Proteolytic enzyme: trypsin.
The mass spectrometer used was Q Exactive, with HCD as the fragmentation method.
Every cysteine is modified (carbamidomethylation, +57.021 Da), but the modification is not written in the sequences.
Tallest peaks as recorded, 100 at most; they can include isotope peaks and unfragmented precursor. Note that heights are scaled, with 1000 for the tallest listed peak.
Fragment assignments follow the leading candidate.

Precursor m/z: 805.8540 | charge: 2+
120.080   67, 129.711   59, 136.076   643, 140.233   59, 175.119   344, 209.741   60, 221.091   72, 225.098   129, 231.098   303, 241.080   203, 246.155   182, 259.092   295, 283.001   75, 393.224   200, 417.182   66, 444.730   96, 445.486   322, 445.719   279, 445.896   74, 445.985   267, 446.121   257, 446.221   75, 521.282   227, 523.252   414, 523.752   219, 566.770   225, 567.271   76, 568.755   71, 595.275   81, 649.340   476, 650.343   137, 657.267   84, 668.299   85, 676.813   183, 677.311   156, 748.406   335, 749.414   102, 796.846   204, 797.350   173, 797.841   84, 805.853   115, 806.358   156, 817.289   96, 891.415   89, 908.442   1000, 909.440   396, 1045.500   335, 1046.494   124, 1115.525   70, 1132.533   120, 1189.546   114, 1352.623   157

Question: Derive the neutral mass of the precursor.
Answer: Taking the proton mass 1.00728 off the m/z and then multiplying by 2 gives 1609.693 Da.

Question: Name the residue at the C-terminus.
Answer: That is arginine (R).

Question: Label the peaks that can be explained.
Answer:
175.119 → y1 +R
246.155 → y2 +A
393.224 → y3 +F
521.282 → y4 +Q
649.340 → y5 +Q
748.406 → y6 +V
908.442 → y7 +C
1045.500 → y8 +H
523.252 → y8^2+
1132.533 → y9 +S
566.770 → y9^2+
1189.546 → y10 +G
595.275 → y10^2+
1352.623 → y11 +Y
676.813 → y11^2+
259.092 → b2 +EE
891.415 → y7-NH3
668.299 → y11-NH3^2+
241.080 → b2-H2O
231.098 → a2
796.846 → p-H2O^2+
805.853 → p^2+
221.091 → YG internal
225.098 → SH internal
120.080 → immonium F
136.076 → immonium Y
523.752 → y8^2+ iso1
567.271 → y9^2+ iso1
650.343 → y5 iso1
677.311 → y11^2+ iso1
749.414 → y6 iso1
797.350 → p-H2O^2+ iso1
806.358 → p^2+ iso1
909.440 → y7 iso1
1046.494 → y8 iso1

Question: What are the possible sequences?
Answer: EEYGSHCVQQFAR 0.99